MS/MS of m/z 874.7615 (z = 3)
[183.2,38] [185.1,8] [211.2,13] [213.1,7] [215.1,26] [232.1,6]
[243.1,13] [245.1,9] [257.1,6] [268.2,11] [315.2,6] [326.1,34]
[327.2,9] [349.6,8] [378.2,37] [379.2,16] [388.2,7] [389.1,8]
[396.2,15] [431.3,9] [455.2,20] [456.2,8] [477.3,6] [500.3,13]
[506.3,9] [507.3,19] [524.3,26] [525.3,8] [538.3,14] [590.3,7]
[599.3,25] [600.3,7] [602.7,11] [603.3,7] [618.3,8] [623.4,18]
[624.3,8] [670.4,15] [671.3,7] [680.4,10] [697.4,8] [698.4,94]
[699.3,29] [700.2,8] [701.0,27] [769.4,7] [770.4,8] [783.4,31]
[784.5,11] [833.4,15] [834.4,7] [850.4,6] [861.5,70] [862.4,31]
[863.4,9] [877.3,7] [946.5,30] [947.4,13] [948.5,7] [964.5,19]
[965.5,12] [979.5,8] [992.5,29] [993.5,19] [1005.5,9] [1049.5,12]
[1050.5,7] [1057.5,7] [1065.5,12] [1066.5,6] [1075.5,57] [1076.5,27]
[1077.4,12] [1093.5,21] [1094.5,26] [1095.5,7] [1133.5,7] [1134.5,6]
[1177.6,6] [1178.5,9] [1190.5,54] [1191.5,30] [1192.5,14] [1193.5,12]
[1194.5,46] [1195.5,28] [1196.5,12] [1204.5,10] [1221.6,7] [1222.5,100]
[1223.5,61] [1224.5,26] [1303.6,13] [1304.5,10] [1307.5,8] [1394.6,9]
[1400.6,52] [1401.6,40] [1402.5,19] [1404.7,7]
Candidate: R[Label:13C(6)15N(4)]GFEVVYMTEPIDEYC[Carbamidomethyl]VQQLK[Label:13C(6)15N(2)] (confidence 0.99)
Modified residues: a heavy SILAC label on R1, carbamidomethylation on C16 and a heavy SILAC label on K21
Formula: C104[13C]12H178N22[15N]6O36S2
Calculated mass: 2621.2625 Da
Source protein: Heat shock protein HSP 90-beta (HSP90AB1, P08238)
Species: Homo sapiens
Fragment annotation:
268.2,y_2
349.6,b_6^2
378.2,y_3-H2O
396.2,y_3
431.3,b_7^2
500.3,b_4
506.3,y_4-H2O
507.3,y_4-NH3
524.3,y_4
525.3,y_4 iso1
538.3,y_8^2 or b_9-H2O^2
599.3,b_5
600.3,b_5 iso1
623.4,y_5
624.3,y_5 iso1
670.4,a_6
680.4,b_6-H2O
698.4,b_6
699.3,b_6 iso1
701.0,y_11^2
783.4,y_6
784.5,y_6 iso1
833.4,a_7
861.5,b_7
862.4,b_7 iso1
946.5,y_7
947.4,y_7 iso1
992.5,b_8
993.5,b_8 iso1
1057.5,y_8-H2O
1065.5,a_9
1075.5,y_8
1093.5,b_9
1178.5,b_19^2
1190.5,y_9
1191.5,y_9 iso1
1204.5,b_10-H2O
1222.5,b_10
1223.5,b_10 iso1
1303.6,y_10
1304.5,y_10 iso1
1400.6,y_11
1401.6,y_11 iso1

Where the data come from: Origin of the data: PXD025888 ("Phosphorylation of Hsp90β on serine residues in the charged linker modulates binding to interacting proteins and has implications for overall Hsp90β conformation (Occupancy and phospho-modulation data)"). The sample was sourced from Homo sapiens. Acquired on Orbitrap Fusion. Low-resolution MS/MS; allow 0.5 m/z on fragment masses.